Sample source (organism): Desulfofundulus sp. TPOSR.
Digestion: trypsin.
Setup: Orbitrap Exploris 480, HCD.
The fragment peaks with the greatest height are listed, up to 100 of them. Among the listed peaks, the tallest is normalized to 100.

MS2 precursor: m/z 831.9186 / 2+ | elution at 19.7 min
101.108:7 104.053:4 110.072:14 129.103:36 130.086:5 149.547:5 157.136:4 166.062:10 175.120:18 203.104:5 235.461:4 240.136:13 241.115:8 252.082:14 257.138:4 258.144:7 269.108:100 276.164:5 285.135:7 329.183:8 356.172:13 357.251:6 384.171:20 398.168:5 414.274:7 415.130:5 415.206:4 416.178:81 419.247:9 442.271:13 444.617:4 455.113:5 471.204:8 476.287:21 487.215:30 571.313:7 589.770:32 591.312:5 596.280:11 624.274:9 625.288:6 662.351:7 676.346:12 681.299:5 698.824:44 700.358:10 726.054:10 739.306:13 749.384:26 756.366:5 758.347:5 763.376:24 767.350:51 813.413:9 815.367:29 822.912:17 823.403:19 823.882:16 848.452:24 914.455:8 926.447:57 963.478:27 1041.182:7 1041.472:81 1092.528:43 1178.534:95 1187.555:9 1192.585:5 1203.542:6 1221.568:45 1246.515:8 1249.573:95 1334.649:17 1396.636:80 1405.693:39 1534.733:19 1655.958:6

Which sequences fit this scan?
KEALEEDVSADSLTR (0.99)

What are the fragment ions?
a1 = 101.108 | y1 = 175.120 | b2-H2O = 240.136 | b2-NH3 = 241.115 | b2 = 258.144 | y2 = 276.164 | b3 = 329.183 | a4 = 414.274 | b4 = 442.271 | y4 = 476.287 | b5 = 571.313 | y5 = 591.312 | y6 = 662.351 | b6 = 700.358 | y7 = 749.384 | precursor-H2O++ = 822.912 | precursor-NH3++ = 823.403 | y8 = 848.452 | b8 = 914.455 | y9 = 963.478 | y10 = 1092.528 | b11 = 1187.555 | y11-H2O = 1203.542 | y11 = 1221.568 | y12 = 1334.649 | y13 = 1405.693 | y14 = 1534.733

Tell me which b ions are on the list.
b2, b3, b4, b5, b6, b8 and b11.

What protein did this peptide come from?
Copper amine oxidase-like N-terminal domain-containing protein (GFC01_14915, A0A6N7IWI9, Desulfofundulus thermobenzoicus), residues 145 to 159.